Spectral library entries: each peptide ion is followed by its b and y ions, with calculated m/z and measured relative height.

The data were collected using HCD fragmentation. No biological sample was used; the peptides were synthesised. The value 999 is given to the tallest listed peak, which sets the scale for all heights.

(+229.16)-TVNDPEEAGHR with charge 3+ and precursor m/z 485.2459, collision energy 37
> 175.119  430 = y1
> 331.218  180 = b1
> 369.199  150 = y3
> 398.191  80 = y7^2
> 430.286  240 = b2
> 440.236  320 = y4
> 544.329  340 = b3
> 569.279  450 = y5
> 659.356  999 = b4
> 698.322  340 = y6
> 795.374  240 = y7
> 885.452  50 = b6

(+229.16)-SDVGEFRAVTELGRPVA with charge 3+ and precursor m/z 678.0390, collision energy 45
> 189.123  80 = y2
> 286.176  330 = y3
> 317.202  130 = b1
> 432.229  999 = b2
> 442.277  50 = y4
> 499.299  110 = y5
> 510.769  180 = b7^2
> 531.298  270 = b3
> 546.288  50 = b8^2
> 584.844  20 = y11^2
> 588.319  440 = b4
> 595.822  80 = b9^2
> 612.383  270 = y6
> 646.346  80 = b10^2
> 658.378  280 = y12^2
> 710.867  380 = b11^2
> 717.362  729 = b5
> 741.425  110 = y7
> 751.410  30 = y14^2
> 767.409  60 = b12^2
> 795.920  120 = b13^2
> 800.944  150 = y15^2
> 842.473  310 = y8
> 864.430  110 = b6
> 941.541  180 = y9
> 1012.579  190 = y10

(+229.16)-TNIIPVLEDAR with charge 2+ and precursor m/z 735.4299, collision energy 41
> 175.119  230 = y1
> 246.156  999 = y2
> 331.218  120 = b1
> 361.183  90 = y3
> 445.261  410 = b2
> 490.226  20 = y4
> 558.345  519 = b3
> 603.310  30 = y5
> 671.429  370 = b4
> 702.378  20 = y6
> 768.482  20 = b5
> 799.431  220 = y7
> 867.550  70 = b6
> 912.515  60 = y8
> 980.634  20 = b7
> 1025.599  30 = y9
> 1139.642  60 = y10
> 1224.704  20 = b9

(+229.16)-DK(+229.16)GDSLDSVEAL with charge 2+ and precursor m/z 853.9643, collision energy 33
> 132.102  40 = y1
> 203.139  30 = y2
> 332.182  20 = y3
> 345.197  60 = b1
> 537.813  50 = b6^2
> 595.327  629 = b7^2
> 638.843  500 = b8^2
> 688.377  350 = b9^2
> 752.898  999 = b10^2
> 788.417  470 = b11^2
> 874.503  40 = b4
> 961.535  10 = b5
> 1074.620  10 = b6
> 1189.646  40 = b7
> 1276.678  30 = b8
> 1375.747  20 = b9

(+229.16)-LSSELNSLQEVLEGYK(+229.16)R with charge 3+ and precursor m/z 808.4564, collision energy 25
> 175.119  166 = y1
> 343.254  333 = b1
> 376.734  999 = y4^2
> 547.332  333 = y7^2
> 646.361  166 = b4
> 889.504  166 = y13^2
> 1041.057  500 = y16^2
> 1125.125  166 = b16^2